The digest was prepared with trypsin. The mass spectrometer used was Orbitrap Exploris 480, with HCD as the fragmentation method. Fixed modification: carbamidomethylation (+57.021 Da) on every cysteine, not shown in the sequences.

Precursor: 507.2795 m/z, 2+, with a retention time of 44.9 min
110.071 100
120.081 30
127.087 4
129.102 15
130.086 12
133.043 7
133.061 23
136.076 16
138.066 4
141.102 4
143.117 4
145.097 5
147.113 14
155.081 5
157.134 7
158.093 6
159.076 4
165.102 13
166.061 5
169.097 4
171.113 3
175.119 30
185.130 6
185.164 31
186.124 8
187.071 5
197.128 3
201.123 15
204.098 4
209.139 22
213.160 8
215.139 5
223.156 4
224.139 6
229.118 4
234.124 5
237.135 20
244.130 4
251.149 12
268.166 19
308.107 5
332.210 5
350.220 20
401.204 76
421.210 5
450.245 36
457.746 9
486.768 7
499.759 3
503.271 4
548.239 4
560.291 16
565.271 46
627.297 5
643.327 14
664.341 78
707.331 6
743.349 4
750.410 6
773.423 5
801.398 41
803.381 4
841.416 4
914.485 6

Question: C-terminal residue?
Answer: Residue: arginine (R).

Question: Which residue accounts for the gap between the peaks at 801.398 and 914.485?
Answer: That is a gap of 113.087, so it matches leucine or isoleucine (L/I) (residue mass 113.084).

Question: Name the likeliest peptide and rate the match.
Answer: {"VLHVDFQR": "confident"}

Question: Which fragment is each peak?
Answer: [(175.119, "y1"), (450.245, "y3"), (565.271, "y4"), (664.341, "y5"), (801.398, "y6"), (401.204, "y6²⁺"), (914.485, "y7"), (457.746, "y7²⁺"), (213.160, "b2"), (350.220, "b3"), (158.093, "y1-NH3"), (548.239, "y4-NH3"), (332.210, "b3-H2O"), (185.164, "a2"), (209.139, "internal HV-CO"), (223.156, "internal LH-CO"), (237.135, "internal HV"), (251.149, "internal LH"), (110.071, "H immonium"), (120.081, "F immonium")]

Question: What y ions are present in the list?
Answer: y1, y3, y4, y5, y6 and y7.